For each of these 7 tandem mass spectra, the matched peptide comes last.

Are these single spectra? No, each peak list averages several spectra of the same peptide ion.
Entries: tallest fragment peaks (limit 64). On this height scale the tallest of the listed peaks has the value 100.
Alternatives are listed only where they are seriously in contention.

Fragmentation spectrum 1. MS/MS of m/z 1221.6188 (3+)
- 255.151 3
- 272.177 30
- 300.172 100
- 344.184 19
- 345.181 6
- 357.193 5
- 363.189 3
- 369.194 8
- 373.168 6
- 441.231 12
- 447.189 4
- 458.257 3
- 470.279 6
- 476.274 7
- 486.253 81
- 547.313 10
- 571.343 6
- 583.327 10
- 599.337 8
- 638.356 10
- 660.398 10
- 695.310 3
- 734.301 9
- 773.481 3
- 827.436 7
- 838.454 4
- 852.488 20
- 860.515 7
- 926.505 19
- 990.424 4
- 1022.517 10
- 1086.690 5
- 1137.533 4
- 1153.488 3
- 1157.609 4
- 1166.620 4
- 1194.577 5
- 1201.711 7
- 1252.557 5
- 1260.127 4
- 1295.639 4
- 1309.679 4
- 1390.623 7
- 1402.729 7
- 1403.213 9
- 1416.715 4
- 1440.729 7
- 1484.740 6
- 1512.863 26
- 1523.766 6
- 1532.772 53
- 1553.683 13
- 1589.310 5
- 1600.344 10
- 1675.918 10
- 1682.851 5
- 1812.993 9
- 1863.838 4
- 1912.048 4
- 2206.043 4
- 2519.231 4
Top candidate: LWWIPYGETADQGAYVHYPVDDLLSILALESK [0.99]
Monoisotopic mass: 3661.8345 Da; Intensity explained: 62%; Cleavages seen: 16 of 31; Species: Escherichia coli
Interpreted peaks:
  363.19 y3+
  476.27 y4+
  547.31 y5+
  660.40 y6+
  773.48 y7+
  860.52 y8+
  1086.69 y10+
  1201.71 y11+
  1512.86 y14+
  1675.92 y15+
  1812.99 y16+
  1912.05 y17+
  1309.68 y24++
  1532.77 y28++
  1589.31 y29++
  300.17 b2+
  486.25 b3+
  599.34 b4+
  345.18 y3-H2O+
  1157.61 y21-NH3++
  1523.77 y28-H2O++
  272.18 a2+
  458.26 a3+
  571.34 a4+
  373.17 int WW
  447.19 int PYGE

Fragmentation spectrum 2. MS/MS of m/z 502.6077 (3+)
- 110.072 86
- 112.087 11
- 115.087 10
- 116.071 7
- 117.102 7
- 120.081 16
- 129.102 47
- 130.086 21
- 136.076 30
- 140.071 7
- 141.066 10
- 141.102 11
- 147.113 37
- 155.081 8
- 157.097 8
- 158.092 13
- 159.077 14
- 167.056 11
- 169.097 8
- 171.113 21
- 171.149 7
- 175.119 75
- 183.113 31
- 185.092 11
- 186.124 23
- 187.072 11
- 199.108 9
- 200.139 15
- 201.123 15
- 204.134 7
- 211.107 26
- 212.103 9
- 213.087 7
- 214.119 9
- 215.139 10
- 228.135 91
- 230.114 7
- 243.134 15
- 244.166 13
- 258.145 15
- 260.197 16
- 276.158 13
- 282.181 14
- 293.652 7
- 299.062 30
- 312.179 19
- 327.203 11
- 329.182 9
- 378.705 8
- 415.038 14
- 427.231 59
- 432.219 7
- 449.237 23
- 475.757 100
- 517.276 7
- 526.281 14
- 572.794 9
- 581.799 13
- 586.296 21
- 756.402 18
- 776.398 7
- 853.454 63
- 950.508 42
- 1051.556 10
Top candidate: LNVQTPPGLHHHR [0.99]
Monoisotopic mass: 1504.8011 Da; Intensity explained: 63%; Cleavages seen: 10 of 12; Species: Escherichia coli
Interpreted peaks:
  175.12 y1+
  312.18 y2+
  449.24 y3+
  586.30 y4+
  293.65 y4++
  756.40 y6+
  378.71 y6++
  853.45 y7+
  427.23 y7++
  950.51 y8+
  475.76 y8++
  1051.56 y9+
  526.28 y9++
  228.14 b2+
  327.20 b3+
  158.09 y1-NH3+
  517.28 y9-H2O++
  581.80 y10-NH3++
  211.11 b2-NH3+
  200.14 a2+
  155.08 int PG
  171.11 int GL
  186.12 int NV-CO
  199.11 int TP
  212.10 int QT-H2O
  214.12 int NV
  230.11 int QT
  329.18 int VQT
  110.07 imm(H)
  112.09 imm(R-NH3)

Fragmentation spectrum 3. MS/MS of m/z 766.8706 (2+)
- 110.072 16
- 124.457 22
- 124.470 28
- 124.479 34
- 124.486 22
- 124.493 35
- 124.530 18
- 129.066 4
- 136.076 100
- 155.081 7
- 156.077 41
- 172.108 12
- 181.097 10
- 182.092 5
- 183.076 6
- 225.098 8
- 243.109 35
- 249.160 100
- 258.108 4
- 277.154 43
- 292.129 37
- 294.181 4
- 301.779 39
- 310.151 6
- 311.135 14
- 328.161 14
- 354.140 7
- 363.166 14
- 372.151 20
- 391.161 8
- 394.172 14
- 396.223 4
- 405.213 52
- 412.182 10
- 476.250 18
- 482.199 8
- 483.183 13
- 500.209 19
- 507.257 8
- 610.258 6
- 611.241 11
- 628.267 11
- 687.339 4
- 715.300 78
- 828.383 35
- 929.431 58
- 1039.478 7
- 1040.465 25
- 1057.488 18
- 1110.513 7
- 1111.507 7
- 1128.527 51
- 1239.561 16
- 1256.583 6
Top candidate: LYQAQTLSQQESH [0.99]
Monoisotopic mass: 1531.7267 Da; Intensity explained: 74%; Cleavages seen: 11 of 12; Species: Escherichia coli
Interpreted peaks:
  156.08 y1+
  243.11 y2+
  372.15 y3+
  500.21 y4+
  628.27 y5+
  715.30 y6+
  828.38 y7+
  929.43 y8+
  1057.49 y9+
  1128.53 y10+
  1256.58 y11+
  277.15 b2+
  405.21 b3+
  476.25 b4+
  225.10 y2-H2O+
  354.14 y3-H2O+
  482.20 y4-H2O+
  483.18 y4-NH3+
  610.26 y5-H2O+
  611.24 y5-NH3+
  1039.48 y9-H2O+
  1040.47 y9-NH3+
  1110.51 y10-H2O+
  1111.51 y10-NH3+
  1239.56 y11-NH3+
  687.34 b6-H2O+
  249.16 a2+
  258.11 int QE
  292.13 int YQ
  328.16 int QAQ
  363.17 int YQA
  110.07 imm(H)
  136.08 imm(Y)

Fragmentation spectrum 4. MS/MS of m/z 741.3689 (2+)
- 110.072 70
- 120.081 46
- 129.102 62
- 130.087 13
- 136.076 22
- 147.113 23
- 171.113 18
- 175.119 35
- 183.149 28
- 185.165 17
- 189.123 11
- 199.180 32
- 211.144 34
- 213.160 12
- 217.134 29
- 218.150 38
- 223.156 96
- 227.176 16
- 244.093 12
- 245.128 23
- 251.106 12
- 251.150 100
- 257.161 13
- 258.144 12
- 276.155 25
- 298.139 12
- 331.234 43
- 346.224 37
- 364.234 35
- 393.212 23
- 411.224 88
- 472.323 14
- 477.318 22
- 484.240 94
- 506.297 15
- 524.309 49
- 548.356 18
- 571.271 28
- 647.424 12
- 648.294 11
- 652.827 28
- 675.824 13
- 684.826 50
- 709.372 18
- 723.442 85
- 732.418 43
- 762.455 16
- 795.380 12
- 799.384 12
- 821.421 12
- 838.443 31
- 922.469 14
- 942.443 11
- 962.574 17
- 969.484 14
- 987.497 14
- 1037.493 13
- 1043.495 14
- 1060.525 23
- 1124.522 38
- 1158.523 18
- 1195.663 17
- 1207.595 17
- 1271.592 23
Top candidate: LPFSDTSM(ox)DAIIR [0.99]
Monoisotopic mass: 1480.7232 Da; Intensity explained: 22%; Cleavages seen: 8 of 12; Species: Escherichia coli
Interpreted peaks:
  175.12 y1+
  472.32 y4+
  821.42 y7+
  922.47 y8+
  1037.49 y9+
  1124.52 y10+
  1271.59 y11+
  684.83 y12++
  211.14 b2+
  1060.53 y10-CH4SO+
  1207.60 y11-CH4SO+
  652.83 y12-CH4SO++
  675.82 y12-H2O++
  183.15 a2+
  709.37 precursor-CH4SO++
  120.08 imm(F)

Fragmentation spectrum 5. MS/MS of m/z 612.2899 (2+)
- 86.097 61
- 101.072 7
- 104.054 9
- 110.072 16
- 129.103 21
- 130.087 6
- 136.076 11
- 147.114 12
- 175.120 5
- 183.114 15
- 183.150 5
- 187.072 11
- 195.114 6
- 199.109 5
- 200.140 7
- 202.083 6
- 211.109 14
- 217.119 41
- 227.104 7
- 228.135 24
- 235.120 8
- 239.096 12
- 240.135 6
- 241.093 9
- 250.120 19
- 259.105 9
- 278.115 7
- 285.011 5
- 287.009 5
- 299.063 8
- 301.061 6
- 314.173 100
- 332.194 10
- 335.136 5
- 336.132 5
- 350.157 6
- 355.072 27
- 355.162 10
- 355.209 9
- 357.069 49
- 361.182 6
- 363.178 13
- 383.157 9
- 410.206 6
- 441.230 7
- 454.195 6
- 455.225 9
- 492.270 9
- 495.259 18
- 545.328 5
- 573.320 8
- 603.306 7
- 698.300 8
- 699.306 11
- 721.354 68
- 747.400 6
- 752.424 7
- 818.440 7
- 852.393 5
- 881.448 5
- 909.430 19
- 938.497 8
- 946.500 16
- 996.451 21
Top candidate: LNSGMPEYGQK [0.99]
Monoisotopic mass: 1222.5652 Da; Intensity explained: 39%; Cleavages seen: 7 of 10; Species: Escherichia coli
Interpreted peaks:
  147.11 y1+
  332.19 y3+
  495.26 y4+
  721.35 y6+
  361.18 y6++
  852.39 y7+
  909.43 y8+
  996.45 y9+
  228.14 b2+
  129.10 y1-H2O+
  130.09 y1-NH3+
  211.11 b2-NH3+
  355.16 b4-NH3+
  200.14 a2+
  241.09 int NSG-H2O
  259.11 int NSG
  86.10 imm(L/I)
  101.07 imm(Q)
  104.05 imm(M)
  136.08 imm(Y)

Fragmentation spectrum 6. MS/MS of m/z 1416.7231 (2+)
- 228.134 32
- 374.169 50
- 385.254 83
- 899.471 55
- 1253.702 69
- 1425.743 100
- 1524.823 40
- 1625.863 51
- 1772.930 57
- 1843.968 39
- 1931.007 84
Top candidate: LNMGPEFLSAFTVGDQLLWGAAEPLR [0.90]
Monoisotopic mass: 2831.4316 Da; Intensity explained: 100%; Cleavages seen: 10 of 25; Species: Escherichia coli
Interpreted peaks:
  385.25 y3+
  899.47 y8+
  1253.70 y11+
  1425.74 y13+
  1524.82 y14+
  1625.86 y15+
  1772.93 y16+
  1843.97 y17+
  1931.01 y18+
  228.13 b2+
  374.17 int PEF

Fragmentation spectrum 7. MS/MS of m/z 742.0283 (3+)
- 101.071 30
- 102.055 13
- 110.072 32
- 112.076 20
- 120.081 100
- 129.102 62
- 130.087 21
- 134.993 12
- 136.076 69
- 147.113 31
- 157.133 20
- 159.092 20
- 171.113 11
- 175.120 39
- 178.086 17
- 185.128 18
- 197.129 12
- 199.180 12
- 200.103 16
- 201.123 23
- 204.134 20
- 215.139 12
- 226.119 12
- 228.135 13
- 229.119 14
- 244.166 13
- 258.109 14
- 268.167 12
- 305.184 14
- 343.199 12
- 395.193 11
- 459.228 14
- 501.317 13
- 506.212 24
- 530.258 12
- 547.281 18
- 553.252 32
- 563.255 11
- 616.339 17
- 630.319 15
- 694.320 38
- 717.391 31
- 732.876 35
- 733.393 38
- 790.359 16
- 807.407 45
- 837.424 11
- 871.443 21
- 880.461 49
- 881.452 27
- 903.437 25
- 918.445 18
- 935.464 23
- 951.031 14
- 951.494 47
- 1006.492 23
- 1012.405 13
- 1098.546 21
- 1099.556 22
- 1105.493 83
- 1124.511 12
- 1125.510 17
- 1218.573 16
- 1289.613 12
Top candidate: LNYHFDISDIAQLM(ox)QNTGK [0.99]
Monoisotopic mass: 2223.0630 Da; Intensity explained: 58%; Cleavages seen: 12 of 18; Species: Escherichia coli
Interpreted peaks:
  147.11 y1+
  204.13 y2+
  305.18 y3+
  547.28 y5+
  694.32 y6+
  807.41 y7+
  935.46 y8+
  1006.49 y9+
  228.14 b2+
  790.36 b6+
  903.44 b7+
  1105.49 b9+
  553.25 b9++
  1218.57 b10+
  1289.61 b11+
  129.10 y1-H2O+
  130.09 y1-NH3+
  530.26 y5-NH3+
  630.32 y6-CH4SO+
  395.19 y7-H2O++
  918.45 y8-NH3+
  459.23 y8-H2O++
  157.13 int IA-CO
  185.13 int IA
  200.10 int AQ
  201.12 int IS
  229.12 int DI
  101.07 imm(Q)
  110.07 imm(H)
  120.08 imm(F)
  136.08 imm(Y)

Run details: Organism: Escherichia coli. Precursors were fragmented using HCD.